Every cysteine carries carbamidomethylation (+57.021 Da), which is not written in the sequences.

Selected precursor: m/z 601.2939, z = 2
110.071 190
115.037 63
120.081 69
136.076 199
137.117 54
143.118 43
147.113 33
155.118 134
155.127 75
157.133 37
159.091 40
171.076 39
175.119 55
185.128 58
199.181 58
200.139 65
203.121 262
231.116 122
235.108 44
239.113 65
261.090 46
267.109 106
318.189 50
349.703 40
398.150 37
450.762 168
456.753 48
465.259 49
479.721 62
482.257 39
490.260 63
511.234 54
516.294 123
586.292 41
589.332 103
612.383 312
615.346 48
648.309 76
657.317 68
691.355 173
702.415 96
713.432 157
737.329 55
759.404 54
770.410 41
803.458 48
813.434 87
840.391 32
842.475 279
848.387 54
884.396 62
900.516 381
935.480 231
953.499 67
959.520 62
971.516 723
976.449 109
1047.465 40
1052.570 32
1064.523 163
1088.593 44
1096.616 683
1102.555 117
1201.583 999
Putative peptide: HEMLPEFYK(+8) (prob. 0.99)
Mods: a heavy SILAC label on K9 | Elemental formula: C50[13C]6H80N10[15N]2O15S | Bonds covered: 7 of 8 | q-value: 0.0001 | Source protein: Cullin-associated NEDD8-dissociated protein 1 (CAND1, Q86VP6) | Protein's organism: Homo sapiens
Fragment ions: 155.127 [y1] | 318.189 [y2] | 465.259 [y3] | 691.355 [y5] | 935.480 [y7] | 1064.523 [y8] | 267.109 [b2] | 398.150 [b3] | 511.234 [b4] | 737.329 [b6] | 884.396 [b7] | 1047.465 [b8] | 137.117 [y1-H2O] | 239.113 [a2] | 1201.583 [parent] | 110.071 [imm H] | 120.081 [imm F] | 136.076 [imm Y]

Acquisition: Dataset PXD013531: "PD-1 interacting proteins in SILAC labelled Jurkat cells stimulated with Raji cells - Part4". The origin of the sample is Homo sapiens. Sample details: strain: Jurkat T cells with heavy-labelled Raji B cells; material: PD-1-OST affinity-purified complexes from cell lysate; extract: Strep-Tactin affinity purification. Peptides were generated by digestion with trypsin. The experiment used Orbitrap Fusion Lumos as its mass spectrometer. Fragment peaks have been charge-reduced to 1+ wherever their charge could be determined.